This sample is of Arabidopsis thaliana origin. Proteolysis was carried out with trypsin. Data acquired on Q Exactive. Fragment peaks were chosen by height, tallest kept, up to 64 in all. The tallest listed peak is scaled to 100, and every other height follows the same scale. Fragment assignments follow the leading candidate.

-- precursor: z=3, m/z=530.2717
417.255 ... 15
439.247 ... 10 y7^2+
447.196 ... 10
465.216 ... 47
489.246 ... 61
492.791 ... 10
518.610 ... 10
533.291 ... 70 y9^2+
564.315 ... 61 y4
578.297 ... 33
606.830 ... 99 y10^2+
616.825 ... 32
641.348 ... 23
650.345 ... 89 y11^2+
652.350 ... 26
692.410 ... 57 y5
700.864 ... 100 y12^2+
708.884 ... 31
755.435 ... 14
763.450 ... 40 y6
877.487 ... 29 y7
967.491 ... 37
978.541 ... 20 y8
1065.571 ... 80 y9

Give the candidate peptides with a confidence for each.
STTSFSTNAKFEIR
Posterior probability: 99%

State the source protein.
Probable plastid-lipid-associated protein 1, chloroplastic (PAP1, O81439), residues 195 to 208 (shared; other genes: 2).